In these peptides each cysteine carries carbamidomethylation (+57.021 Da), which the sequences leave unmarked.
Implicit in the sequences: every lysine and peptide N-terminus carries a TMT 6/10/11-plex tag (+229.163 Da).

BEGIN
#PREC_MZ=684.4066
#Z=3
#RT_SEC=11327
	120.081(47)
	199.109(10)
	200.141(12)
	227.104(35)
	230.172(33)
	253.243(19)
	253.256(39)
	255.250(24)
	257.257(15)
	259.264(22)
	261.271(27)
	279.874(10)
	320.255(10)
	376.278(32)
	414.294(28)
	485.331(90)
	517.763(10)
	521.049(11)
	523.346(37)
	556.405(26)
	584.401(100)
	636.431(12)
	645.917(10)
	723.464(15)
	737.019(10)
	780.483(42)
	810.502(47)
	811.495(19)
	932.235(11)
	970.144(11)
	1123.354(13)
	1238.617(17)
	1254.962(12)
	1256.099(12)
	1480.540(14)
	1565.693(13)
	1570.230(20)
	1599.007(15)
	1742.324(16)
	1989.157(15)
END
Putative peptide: LAAVPEFSNLGSLFK, 0.99
PTMs: only the fixed ones; Formula: C91[13C]8H157N19[15N]2O25; Precursor mass error: +5.4 ppm; Cleavages seen: 9 of 14; Source protein: Coatomer subunit gamma (MGAL_10B001934, A0A8B6BSR2); Protein positions: 617-631; Organism: Mytilus galloprovincialis; Precursor neutral mass: 2050.198 Da; Order not shown by the fragments: L1-A2, P5-E6, F7-L10
Ions assigned:
m/z 120.081: F immonium
m/z 199.109: internal-PE-CO
m/z 227.104: internal-PE
m/z 230.172: intact tag
m/z 376.278: y1
m/z 414.294: b2
m/z 485.331: b3
m/z 523.346: y2
m/z 556.405: a4
m/z 584.401: b4
m/z 636.431: y3
m/z 723.464: y4
m/z 780.483: y5
m/z 810.502: b6

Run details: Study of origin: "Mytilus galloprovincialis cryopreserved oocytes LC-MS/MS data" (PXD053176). Derived from Mytilus galloprovincialis. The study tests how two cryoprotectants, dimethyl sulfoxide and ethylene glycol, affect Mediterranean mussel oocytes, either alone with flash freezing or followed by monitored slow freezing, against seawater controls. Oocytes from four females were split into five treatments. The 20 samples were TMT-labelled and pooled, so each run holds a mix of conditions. The sample: material: oocytes; multiplexed conditions: seawater control, DMSO 1.5 M, ethylene glycol 1.5 M, each cryoprotectant with flash freezing or monitored slow freezing; fraction: 8. Proteolysis was carried out with trypsin. Tandem mass spectra were obtained on LTQ Orbitrap Elite.